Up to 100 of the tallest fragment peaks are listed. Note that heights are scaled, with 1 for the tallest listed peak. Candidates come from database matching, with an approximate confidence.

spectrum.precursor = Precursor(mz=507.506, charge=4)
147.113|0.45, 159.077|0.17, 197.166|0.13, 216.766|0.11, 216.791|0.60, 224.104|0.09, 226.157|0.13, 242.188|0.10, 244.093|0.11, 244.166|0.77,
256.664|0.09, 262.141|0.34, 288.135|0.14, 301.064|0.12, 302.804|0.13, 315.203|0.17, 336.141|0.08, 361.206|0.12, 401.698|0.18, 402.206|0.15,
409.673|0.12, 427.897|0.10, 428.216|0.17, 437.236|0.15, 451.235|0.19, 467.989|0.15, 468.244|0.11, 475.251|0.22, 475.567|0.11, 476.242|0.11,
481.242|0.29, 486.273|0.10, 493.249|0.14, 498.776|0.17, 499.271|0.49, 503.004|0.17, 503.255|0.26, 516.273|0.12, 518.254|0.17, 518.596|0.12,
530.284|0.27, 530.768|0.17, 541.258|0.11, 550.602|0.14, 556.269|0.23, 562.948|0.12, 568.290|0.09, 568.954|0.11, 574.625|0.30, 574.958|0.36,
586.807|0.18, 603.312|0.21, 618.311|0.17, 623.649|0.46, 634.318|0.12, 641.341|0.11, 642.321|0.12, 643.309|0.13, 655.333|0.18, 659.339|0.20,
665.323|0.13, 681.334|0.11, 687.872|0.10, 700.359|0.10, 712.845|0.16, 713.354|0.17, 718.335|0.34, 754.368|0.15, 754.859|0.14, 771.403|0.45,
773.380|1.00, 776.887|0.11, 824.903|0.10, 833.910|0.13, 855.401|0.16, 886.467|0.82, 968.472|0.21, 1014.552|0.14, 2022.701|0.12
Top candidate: GTFSHRHHVLHDQNVDK
Certainty: 0.99
Not ruled out: -
Mods: none
Elemental formula: C87H131N31O26
Intensity explained: 36%
Bonds covered: 12 of 16
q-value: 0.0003
Protein: 2-oxoglutarate dehydrogenase complex component E1 (Ogdh, Q60597)
Protein positions: 681-697
Fragment annotation:
mz,ion
147.113,y1
159.077,b2
262.141,y2
288.135,b3-H2O
361.206,y3
402.206,y10+++
467.989,y15++++
468.244,y15++++ iso1
475.251,y4
475.567,b12+++
493.249,y16++++
503.004,prec-H2O++++
503.255,prec-NH3++++
518.254,b13+++
556.269,b14+++
574.625,y14+++
574.958,y14+++ iso1
586.807,b10++
603.312,y5
623.649,y15+++
655.333,b11++
712.845,b12++
718.335,y6
776.887,b13++
824.903,b14-H2O++
833.910,b14++
855.401,y7
968.472,y8
Probable second peptide in the scan: KLNESQAPK/2 at m/z 507.78, with b2 242.188, y2 244.166, y3 315.203, y6 659.339, b6 700.359, b7 771.403, y7 773.380, y8 886.467

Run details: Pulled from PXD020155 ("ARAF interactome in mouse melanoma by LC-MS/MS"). Species: Mus musculus. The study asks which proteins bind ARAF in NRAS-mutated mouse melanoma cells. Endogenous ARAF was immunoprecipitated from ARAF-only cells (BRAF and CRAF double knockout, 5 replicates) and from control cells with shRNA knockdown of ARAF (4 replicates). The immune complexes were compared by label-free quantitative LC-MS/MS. Sample conditions: strain: NRAS-mutated mouse melanoma cells; material: cultured melanoma cells; medium: HAM F-12 with 10% fetal bovine serum; extract: anti-ARAF immunoprecipitation, on-bead tryptic digest. Proteolysis was carried out with trypsin. Spectra from Q Exactive HF-X, fragmentation method HCD.